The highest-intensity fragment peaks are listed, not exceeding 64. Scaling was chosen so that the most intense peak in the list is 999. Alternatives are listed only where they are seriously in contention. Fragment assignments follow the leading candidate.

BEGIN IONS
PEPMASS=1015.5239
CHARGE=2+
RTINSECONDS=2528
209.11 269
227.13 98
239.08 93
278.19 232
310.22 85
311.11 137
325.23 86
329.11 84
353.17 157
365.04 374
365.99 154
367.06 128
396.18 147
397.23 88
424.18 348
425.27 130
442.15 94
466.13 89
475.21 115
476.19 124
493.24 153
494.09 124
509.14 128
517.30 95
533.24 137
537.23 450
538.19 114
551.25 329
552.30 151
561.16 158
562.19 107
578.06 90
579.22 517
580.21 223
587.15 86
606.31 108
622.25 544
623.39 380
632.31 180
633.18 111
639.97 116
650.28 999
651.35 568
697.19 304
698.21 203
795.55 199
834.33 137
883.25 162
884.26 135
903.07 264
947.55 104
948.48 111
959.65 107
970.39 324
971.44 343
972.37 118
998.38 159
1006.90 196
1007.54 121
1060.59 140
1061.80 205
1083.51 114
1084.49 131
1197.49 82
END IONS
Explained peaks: 278.19 y2, 365.04 y3, 493.24 y4, 639.97 y5, 697.19 y6, 883.25 y8, 970.39 y9, 1083.51 y10, 227.13 b2, 442.15 b5, 579.22 b6, 650.28 b7, 834.33 b9, 947.55 b10, 1060.59 b11, 475.21 y4-H2O, 476.19 y4-NH3, 209.11 b2-H2O, 424.18 b5-H2O, 561.16 b6-H2O, 632.31 b7-H2O, 551.25 a6, 622.25 a7 or y5-H2O, 425.27 b5-H2O 13C, 580.21 b6 13C
Candidates:
1. LIGGTHAPSLISGEGFQSMK | 99%
Precursor mass error: +1.5 ppm; Matched intensity: 50%; Bonds covered: 13 of 19; Species: Bacillus subtilis; Neutral mass: 2029.033 Da; Residues the ladder does not order: G3-T5, P8-S9, G13-E14, M19-K20

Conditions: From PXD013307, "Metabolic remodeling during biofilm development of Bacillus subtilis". This sample is of Bacillus subtilis subsp. subtilis NCIB 3610 = ATCC 6051 = DSM 10 origin. Sample conditions: strain: NCIB 3610; material: pellicle biofilm cells; time: 28 h. Digestion was done with trypsin. Spectra were acquired by HCD fragmentation. MS2 resolution: low (0.5 m/z tolerance).